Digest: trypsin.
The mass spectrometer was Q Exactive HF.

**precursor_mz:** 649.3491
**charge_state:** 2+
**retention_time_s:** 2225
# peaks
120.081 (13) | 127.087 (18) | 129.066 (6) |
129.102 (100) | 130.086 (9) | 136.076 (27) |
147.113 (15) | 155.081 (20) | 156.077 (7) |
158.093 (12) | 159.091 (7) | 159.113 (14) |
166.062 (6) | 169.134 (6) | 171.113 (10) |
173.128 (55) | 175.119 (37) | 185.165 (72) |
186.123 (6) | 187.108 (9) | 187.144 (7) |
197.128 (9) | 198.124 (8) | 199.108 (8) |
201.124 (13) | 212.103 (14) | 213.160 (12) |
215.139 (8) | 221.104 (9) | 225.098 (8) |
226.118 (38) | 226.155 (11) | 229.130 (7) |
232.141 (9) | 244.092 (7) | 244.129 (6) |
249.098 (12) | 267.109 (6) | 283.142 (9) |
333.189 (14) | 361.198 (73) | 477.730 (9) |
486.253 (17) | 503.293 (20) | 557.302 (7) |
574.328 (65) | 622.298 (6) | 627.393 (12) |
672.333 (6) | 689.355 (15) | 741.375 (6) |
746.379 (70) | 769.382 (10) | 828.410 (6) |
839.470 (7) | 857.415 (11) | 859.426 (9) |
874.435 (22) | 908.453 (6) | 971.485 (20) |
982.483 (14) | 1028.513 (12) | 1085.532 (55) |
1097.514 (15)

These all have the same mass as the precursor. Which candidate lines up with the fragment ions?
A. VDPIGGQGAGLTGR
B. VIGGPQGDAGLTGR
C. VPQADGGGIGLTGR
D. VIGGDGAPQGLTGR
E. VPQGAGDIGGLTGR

B = VIGGPQGDAGLTGR. Number of matched b and y ions: 5 for A, 13 for B, 5 for C, 9 for D and 5 for E.

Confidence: 99%
Fragment matches: 175.119 y1+, 232.141 y2+, 333.189 y3+, 503.293 y5+, 574.328 y6+, 689.355 y7+, 746.379 y8+, 874.435 y9+, 971.485 y10+, 486.253 y10++, 1028.513 y11+, 1085.532 y12+, 213.160 b2+, 158.093 y1-NH3+, 557.302 y6-NH3+, 672.333 y7-NH3+, 857.415 y9-NH3+, 477.730 y10-NH3++, 185.165 a2+, 127.087 int(GP-CO), 129.066 int(AG), 155.081 int(GP), 171.113 int(IG), 187.144 int(LT-CO), 197.128 int(LT-H2O), 198.124 int(PQ-CO), 212.103 int(GGP), 215.139 int(LT), 226.118 int(PQ), 244.092 int(GDA), 283.142 int(GPQ)